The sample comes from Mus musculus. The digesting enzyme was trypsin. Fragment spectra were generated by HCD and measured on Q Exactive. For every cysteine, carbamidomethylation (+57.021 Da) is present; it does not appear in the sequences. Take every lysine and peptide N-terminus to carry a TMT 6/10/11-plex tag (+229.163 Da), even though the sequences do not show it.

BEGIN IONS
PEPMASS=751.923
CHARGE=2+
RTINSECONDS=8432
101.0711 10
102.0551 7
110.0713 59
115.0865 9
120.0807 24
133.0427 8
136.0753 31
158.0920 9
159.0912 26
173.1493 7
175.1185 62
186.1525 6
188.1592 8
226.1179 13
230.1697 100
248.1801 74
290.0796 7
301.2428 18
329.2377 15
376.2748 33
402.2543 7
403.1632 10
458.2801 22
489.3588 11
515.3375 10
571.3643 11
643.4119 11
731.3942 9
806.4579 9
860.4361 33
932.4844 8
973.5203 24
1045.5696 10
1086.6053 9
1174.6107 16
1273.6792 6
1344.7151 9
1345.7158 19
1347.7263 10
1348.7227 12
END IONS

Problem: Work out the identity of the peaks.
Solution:
y1: 175.12
y5: 643.41
y7: 932.48
y8: 1045.57
y9: 1174.61
b1: 329.24
b2: 458.28
b3: 571.36
b4: 731.39
b5: 860.44
b6: 973.52
b7: 1086.61
y1-17: 158.09
a1: 301.24
int. EIC: 403.16
Imm-E: 102.06
Imm-C(cam): 133.04
whole tag: 230.17

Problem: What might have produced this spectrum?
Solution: VEICELLLER, 99%

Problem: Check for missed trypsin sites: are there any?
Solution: None present.

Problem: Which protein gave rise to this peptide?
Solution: Protein TANC1 (Tanc1, Q0VGY8), residues 1089 to 1098.

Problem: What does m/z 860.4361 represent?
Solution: Ion b5 is the peak at m/z 860.4361: the first 5 residues (VEICE), charge 1+.

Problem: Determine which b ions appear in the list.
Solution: b1, b2, b3, b4, b5, b6 and b7.